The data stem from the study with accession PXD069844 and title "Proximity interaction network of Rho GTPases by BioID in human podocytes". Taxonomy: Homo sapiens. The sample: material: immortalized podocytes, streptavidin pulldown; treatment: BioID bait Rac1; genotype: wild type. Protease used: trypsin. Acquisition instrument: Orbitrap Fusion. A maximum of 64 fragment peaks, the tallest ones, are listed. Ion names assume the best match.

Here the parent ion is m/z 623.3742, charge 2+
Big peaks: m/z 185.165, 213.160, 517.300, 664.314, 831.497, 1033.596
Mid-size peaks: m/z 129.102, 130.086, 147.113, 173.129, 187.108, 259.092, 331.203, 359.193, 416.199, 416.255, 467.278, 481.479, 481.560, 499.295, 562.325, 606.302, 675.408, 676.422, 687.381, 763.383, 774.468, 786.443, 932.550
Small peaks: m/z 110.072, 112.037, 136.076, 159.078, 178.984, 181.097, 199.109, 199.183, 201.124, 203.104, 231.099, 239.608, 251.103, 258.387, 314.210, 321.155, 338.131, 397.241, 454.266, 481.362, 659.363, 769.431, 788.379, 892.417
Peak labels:
129.10 y1-H2O
130.09 y1-NH3
147.11 y1
159.08 internal-TG
173.13 internal-VT-CO
185.17 a2
201.12 internal-VT
203.10 internal-TT
213.16 b2
314.21 b3
359.19 y3-NH3
397.24 b4-H2O
416.26 y7 2+
454.27 b5-H2O
517.30 y9 2+
562.33 y4
675.41 y5
774.47 y6
831.50 y7
932.55 y8
1033.60 y9
Peptide: LVTTGVLK[Carboxymethyl]QTK - 0.75
Observed mass: 1244.734 Da